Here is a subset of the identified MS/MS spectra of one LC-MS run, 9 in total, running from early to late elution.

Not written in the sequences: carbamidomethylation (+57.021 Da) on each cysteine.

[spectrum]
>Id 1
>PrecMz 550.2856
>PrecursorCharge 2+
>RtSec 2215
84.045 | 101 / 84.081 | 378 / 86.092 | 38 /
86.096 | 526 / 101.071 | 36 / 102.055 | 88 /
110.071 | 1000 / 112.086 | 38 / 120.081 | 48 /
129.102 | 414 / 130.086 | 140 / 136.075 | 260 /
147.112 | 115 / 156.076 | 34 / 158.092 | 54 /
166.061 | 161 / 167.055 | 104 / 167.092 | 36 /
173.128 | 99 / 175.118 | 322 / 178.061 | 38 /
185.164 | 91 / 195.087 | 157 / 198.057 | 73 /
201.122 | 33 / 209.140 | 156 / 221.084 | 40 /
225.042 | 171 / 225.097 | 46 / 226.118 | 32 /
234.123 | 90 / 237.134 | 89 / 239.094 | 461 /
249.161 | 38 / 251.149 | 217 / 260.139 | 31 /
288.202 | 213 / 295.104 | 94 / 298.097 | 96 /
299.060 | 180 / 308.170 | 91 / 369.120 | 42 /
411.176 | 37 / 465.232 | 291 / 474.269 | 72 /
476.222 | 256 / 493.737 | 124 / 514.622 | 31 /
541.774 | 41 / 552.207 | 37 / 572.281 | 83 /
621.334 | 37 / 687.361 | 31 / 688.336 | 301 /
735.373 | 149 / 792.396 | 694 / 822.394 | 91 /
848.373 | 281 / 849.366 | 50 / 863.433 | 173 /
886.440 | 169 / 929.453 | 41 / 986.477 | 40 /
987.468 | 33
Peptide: IGHGNFGEIR (prob. 99%)
Theoretical neutral mass: 1098.5570 Da; Precursor neutral mass: 1098.557 Da
Labelled peaks: immonium E-H2O = 84.045, immonium L/I = 86.096, immonium E = 102.055, immonium H = 110.071, immonium R-NH3 = 112.086, immonium F = 120.081, y1-NH3 = 158.092, y1 = 175.118, y2 = 288.202, b3 = 308.170, y8++ = 465.232, y4 = 474.269, y9++ = 493.737, precursor-NH3++ = 541.774, y5 = 621.334, y6 = 735.373, y7 = 792.396, y8 = 929.453, y9 = 986.477

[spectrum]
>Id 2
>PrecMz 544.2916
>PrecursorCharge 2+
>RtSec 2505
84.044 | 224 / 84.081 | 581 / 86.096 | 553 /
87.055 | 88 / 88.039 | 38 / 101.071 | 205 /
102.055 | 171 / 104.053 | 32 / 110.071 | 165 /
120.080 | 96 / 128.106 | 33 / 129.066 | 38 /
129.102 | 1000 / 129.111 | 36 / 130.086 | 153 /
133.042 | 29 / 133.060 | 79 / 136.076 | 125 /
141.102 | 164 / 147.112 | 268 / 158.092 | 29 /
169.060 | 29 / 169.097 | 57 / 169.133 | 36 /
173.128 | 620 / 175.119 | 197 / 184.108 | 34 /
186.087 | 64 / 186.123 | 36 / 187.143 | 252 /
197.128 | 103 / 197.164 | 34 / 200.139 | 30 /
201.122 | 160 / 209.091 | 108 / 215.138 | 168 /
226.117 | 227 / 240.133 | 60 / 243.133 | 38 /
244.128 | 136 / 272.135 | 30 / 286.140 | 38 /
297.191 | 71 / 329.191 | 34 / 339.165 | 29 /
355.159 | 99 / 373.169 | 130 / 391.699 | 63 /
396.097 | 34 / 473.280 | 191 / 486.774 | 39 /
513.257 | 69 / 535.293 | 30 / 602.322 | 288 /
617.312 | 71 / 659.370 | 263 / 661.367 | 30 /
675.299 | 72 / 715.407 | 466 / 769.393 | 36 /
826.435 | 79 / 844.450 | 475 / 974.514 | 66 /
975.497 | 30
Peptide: DKELEALNR (prob. 99%)
Theoretical neutral mass: 1086.5669 Da; Precursor neutral mass: 1086.569 Da
Labelled peaks: immonium E-H2O = 84.044, immonium K-NH3 = 84.081, immonium L/I = 86.096, immonium N = 87.055, a1 = 88.039, immonium E = 102.055, immonium R = 129.111, y1-NH3 = 158.092, y1 = 175.119, b2-H2O = 226.117, b2 = 244.128, y2-NH3 = 272.135, b3-H2O = 355.159, b3 = 373.169, b7-NH3++ = 391.699, y4 = 473.280, y8++ = 486.774, y5 = 602.322, y6 = 715.407, y7-H2O = 826.435, y7 = 844.450

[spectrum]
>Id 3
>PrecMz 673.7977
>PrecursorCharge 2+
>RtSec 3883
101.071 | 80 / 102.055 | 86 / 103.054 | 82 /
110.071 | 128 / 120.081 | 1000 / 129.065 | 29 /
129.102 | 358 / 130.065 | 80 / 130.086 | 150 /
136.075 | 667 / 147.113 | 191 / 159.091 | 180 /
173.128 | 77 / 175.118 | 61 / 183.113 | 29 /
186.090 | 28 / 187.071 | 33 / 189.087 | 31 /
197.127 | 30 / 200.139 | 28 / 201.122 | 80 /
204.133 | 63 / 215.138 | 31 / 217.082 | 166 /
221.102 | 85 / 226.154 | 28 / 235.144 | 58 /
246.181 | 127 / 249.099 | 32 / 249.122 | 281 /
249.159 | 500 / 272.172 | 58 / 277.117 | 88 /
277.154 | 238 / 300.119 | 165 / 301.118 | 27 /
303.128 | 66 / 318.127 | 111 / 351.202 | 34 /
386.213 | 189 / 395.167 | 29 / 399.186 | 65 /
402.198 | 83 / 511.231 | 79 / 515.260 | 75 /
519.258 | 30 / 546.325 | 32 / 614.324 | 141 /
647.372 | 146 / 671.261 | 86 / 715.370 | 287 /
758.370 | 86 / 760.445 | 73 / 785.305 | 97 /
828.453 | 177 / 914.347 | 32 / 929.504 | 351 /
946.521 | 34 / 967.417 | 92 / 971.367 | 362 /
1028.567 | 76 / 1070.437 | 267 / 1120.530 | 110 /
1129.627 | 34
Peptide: LYVGENCCFGK (prob. 99%)
Theoretical neutral mass: 1345.5795 Da; Precursor neutral mass: 1345.581 Da
Labelled peaks: immonium E = 102.055, immonium F = 120.081, y1-H2O = 129.102, y1-NH3 = 130.086, immonium Y = 136.075, y1 = 147.113, internal GE = 187.071, y2 = 204.133, a2 = 249.159, b2 = 277.154, y3 = 351.202, y4 = 511.231, y5 = 671.261, y6 = 785.305, y7 = 914.347, y8 = 971.367, y9 = 1070.437

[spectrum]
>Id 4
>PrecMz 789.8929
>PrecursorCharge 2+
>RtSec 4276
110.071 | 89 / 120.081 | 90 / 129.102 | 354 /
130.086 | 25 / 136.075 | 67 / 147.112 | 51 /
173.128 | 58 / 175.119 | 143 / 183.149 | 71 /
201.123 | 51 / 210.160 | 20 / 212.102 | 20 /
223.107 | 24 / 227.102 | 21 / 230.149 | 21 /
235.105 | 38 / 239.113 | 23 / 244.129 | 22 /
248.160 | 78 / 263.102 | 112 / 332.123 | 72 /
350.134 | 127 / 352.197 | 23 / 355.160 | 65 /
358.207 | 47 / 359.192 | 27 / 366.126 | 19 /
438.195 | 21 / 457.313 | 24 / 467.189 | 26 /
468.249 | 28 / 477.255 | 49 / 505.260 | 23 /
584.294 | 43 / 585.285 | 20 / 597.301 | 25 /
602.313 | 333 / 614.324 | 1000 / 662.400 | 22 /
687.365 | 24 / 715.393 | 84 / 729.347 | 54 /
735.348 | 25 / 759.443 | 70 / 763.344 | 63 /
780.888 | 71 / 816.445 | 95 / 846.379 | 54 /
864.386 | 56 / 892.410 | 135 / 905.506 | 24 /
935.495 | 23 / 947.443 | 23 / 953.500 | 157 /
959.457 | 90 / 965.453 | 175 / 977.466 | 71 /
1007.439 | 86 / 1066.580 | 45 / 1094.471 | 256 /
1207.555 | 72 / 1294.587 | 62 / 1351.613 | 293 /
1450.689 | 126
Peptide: KVGSISDYDPINDR (prob. 99%)
Theoretical neutral mass: 1577.7686 Da; Precursor neutral mass: 1577.771 Da
Labelled peaks: immonium Y = 136.075, internal SI-CO = 173.128, y1 = 175.119, internal SI = 201.123, b2-H2O = 210.160, internal VGS = 244.129, internal SDY = 366.126, y7-NH3++ = 438.195, y5-NH3 = 597.301, y5 = 614.324, b7 = 687.365, y6 = 729.347, precursor-H2O++ = 780.888, y7 = 892.410, b9-H2O = 947.443, b9 = 965.453, y8 = 1007.439, y9 = 1094.471, y10 = 1207.555, y11 = 1294.587, y12 = 1351.613, y13 = 1450.689
Likely also present: FDSYLHTLPEQTK, 2+, precursor 789.89. Ions: y1 = 147.112, y2 = 248.160, b2 = 263.102, b3 = 350.134, y4 = 505.260, y5 = 602.313, y6 = 715.393, y7 = 816.445, b7 = 864.386, y8 = 953.500, b8 = 977.466, y9 = 1066.580

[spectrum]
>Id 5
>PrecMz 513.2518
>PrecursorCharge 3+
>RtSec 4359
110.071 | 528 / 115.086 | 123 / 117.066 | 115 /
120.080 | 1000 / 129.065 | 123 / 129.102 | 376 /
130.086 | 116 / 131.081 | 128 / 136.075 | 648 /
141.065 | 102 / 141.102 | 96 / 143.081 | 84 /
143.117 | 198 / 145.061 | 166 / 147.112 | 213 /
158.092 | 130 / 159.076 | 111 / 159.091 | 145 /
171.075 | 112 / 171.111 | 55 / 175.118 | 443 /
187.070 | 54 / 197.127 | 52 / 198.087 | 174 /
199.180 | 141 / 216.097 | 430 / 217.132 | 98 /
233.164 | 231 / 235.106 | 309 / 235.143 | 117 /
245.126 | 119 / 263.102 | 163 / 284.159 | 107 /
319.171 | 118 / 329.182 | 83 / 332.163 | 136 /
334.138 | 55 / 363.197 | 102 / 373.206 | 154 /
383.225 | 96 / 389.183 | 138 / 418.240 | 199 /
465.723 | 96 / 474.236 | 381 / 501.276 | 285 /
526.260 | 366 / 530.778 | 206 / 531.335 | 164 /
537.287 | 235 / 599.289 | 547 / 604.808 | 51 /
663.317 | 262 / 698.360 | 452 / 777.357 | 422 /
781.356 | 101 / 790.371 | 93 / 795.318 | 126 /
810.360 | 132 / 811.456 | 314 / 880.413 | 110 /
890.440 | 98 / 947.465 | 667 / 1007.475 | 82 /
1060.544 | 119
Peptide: GSADFIGINHYTSR (prob. 99%)
Theoretical neutral mass: 1536.7321 Da; Precursor neutral mass: 1536.734 Da
Labelled peaks: immonium H = 110.071, a2 = 117.066, immonium F = 120.080, internal SA-CO = 131.081, immonium Y = 136.075, internal SA-H2O = 141.065, internal IG-CO = 143.117, b2 = 145.061, y1-NH3 = 158.092, internal SA = 159.076, internal IG = 171.111, y1 = 175.118, internal AD = 187.070, b3-H2O = 198.087, b3 = 216.097, internal DF-CO = 235.106, y2-NH3 = 245.126, internal DF = 263.102, y5++ = 332.163, internal ADF = 334.138, y3 = 363.197, y6++ = 389.183, y8-NH3++ = 465.723, y8++ = 474.236, y4 = 526.260, y9++ = 530.778, y5 = 663.317, y6 = 777.357, y7 = 890.440, y8 = 947.465, y9 = 1060.544

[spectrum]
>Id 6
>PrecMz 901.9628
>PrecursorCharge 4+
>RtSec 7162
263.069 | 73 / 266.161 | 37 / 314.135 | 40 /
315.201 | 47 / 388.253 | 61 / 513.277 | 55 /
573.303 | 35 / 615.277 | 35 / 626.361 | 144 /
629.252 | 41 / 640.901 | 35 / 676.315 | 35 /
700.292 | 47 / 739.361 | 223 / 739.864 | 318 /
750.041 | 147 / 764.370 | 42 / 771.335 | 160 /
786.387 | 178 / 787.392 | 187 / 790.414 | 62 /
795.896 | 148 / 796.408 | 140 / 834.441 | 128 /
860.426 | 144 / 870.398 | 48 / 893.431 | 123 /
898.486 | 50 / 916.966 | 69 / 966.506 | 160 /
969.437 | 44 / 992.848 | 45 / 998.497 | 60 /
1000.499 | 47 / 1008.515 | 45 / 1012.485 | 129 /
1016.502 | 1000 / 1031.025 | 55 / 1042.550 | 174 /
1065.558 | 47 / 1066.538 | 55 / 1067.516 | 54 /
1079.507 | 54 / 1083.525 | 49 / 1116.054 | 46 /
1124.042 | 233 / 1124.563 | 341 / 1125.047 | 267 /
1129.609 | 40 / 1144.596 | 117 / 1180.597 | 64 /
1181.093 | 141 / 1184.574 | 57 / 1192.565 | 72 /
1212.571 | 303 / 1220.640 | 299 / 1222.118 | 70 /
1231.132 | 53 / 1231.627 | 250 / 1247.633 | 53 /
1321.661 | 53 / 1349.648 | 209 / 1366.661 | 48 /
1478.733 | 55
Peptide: RLNELCPEAEHKLEIVEADLTKPESWEAAVK (prob. 99%)
Theoretical neutral mass: 3603.8243 Da; Precursor neutral mass: 3603.822 Da
Labelled peaks: internal HK = 266.161, internal PES = 314.135, y4 = 388.253, b4 = 513.277, b5 = 626.361, internal PESWE = 629.252, internal PESWEA = 700.292, b12++ = 739.361, b12++ isotope = 739.864, b6 = 786.387, b20+++ = 787.392, y7 = 790.414, b13++ = 795.896, b14++ = 860.426, b15++ = 916.966, b16++ = 966.506, y9-H2O = 998.497, b8 = 1012.485, y9 = 1016.502, b17++ = 1031.025, b18++ = 1066.538, b9 = 1083.525, b19++ = 1124.042, y10 = 1144.596, b20++ = 1180.597, b20++ isotope = 1181.093, a10 = 1184.574, b10 = 1212.571, b21-H2O++ = 1222.118, b21++ = 1231.132, b11 = 1349.648

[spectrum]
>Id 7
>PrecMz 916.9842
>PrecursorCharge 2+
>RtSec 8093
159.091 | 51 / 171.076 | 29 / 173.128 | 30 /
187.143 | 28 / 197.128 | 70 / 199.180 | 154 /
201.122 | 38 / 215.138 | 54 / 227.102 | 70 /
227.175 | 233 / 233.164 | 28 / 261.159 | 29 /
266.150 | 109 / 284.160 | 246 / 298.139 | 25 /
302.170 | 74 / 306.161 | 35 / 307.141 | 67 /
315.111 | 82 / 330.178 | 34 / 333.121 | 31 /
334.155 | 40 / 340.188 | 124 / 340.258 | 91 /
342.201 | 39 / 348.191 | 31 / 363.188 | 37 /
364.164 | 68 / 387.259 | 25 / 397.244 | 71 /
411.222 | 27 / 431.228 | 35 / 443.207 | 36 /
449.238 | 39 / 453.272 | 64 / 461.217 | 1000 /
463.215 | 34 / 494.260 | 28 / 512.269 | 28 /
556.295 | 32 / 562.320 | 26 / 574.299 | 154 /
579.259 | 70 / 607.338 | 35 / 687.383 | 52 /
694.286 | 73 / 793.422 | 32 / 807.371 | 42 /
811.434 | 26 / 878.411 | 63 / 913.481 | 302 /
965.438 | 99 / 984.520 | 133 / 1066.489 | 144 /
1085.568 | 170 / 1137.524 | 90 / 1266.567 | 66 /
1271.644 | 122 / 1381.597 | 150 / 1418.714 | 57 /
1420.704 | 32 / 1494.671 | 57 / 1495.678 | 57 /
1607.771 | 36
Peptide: LTSLFWTAPELLPGCK (prob. 99%)
Theoretical neutral mass: 1831.9542 Da; Precursor neutral mass: 1831.954 Da
Labelled peaks: immonium W = 159.091, internal SL-CO = 173.128, a2 = 187.143, b2-H2O = 197.128, internal LL-CO = 199.180, internal SL = 201.122, b2 = 215.138, internal PE = 227.102, internal LL = 227.175, internal LF-CO = 233.164, internal LF = 261.159, b3-H2O = 284.160, internal APE = 298.139, b3 = 302.170, internal FW-CO = 306.161, y2 = 307.141, internal PGC = 315.111, internal SLF-H2O = 330.178, internal FW = 334.155, internal PEL = 340.188, internal SLF = 348.191, y3 = 364.164, b4-H2O = 397.244, internal APEL = 411.222, y4-H2O = 443.207, internal TSLF = 449.238, internal PELL = 453.272, y4 = 461.217, b5 = 562.320, y5 = 574.299, y6 = 687.383, y8 = 913.481, y9 = 984.520, y10 = 1085.568, y11 = 1271.644, y12 = 1418.714

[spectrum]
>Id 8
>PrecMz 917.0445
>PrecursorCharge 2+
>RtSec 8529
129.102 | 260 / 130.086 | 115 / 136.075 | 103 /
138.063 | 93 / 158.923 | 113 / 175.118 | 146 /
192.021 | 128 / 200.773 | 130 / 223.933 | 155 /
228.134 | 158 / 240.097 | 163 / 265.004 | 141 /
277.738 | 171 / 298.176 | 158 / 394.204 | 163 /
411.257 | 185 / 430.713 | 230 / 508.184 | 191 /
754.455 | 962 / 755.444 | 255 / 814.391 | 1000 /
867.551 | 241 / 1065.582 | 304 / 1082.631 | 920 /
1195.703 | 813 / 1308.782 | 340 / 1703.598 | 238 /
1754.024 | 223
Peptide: INPSLLISQLPLLQQR (prob. 90%)
Theoretical neutral mass: 1832.0884 Da; Precursor neutral mass: 1832.074 Da
Labelled peaks: y1 = 175.118, b2 = 228.134, internal PSL = 298.176, b4-H2O = 394.204, internal PSLL = 411.257, y6 = 754.455, y7 = 867.551, y9 = 1082.631, y10 = 1195.703, y11 = 1308.782

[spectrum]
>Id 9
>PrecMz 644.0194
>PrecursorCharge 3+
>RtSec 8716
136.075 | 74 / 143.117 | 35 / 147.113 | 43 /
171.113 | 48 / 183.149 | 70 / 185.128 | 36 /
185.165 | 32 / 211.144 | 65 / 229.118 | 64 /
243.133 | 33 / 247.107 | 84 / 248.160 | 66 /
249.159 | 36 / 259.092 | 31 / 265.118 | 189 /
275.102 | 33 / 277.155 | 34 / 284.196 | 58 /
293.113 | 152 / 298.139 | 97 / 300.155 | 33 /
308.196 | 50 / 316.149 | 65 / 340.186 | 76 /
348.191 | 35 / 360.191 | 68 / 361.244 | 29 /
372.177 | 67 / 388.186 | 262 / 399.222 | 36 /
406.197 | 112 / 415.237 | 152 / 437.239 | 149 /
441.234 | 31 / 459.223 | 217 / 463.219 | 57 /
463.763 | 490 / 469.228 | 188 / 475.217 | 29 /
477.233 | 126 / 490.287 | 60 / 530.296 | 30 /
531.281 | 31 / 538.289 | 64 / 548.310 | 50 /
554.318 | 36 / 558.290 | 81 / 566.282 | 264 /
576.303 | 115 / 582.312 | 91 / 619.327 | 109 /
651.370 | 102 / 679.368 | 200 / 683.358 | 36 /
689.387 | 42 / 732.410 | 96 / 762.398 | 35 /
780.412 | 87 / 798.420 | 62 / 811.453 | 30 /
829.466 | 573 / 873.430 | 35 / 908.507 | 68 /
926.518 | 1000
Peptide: EYIAVLDSLPPLEEITK (prob. 99%)
Theoretical neutral mass: 1929.0347 Da; Precursor neutral mass: 1929.036 Da
Labelled peaks: immonium Y = 136.075, internal AV-CO = 143.117, y1 = 147.113, internal AV = 171.113, internal LP-CO = 183.149, internal IA = 185.128, internal LP = 211.144, internal LD = 229.118, internal LE = 243.133, y2 = 248.160, internal YI-CO = 249.159, internal EE = 259.092, a2 = 265.118, b2-H2O = 275.102, internal YI = 277.155, internal IAV = 284.196, b2 = 293.113, internal LDS-H2O = 298.139, internal LPP = 308.196, internal LDS = 316.149, internal PLE = 340.186, internal YIA = 348.191, y3 = 361.244, internal LEE = 372.177, b3-H2O = 388.186, internal AVLD = 399.222, b3 = 406.197, y7++ = 415.237, internal PPLE = 437.239, b4-H2O = 459.223, y8++ = 463.763, internal PLEE = 469.228, b4 = 477.233, y4 = 490.287, a5 = 548.310, b5-H2O = 558.290, internal PPLEE = 566.282, b5 = 576.303, internal PLEEI = 582.312, y5 = 619.327, internal PPLEEI = 679.368, internal PLEEIT = 683.358, b6 = 689.387, y6 = 732.410, y7-H2O = 811.453, y7 = 829.466, b8-H2O = 873.430, y8-H2O = 908.507, y8 = 926.518

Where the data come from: The material is from Mytilus edulis. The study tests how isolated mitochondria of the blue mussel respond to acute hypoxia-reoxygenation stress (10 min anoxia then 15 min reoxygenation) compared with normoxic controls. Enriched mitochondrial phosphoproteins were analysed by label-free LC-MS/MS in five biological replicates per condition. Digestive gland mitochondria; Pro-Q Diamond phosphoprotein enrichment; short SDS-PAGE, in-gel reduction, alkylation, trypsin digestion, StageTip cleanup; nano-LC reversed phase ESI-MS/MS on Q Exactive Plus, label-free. Conditions of this sample: material: digestive gland mitochondria; extract: phosphoprotein enrichment; treatment: normoxic control. Proteolysis was carried out with trypsin.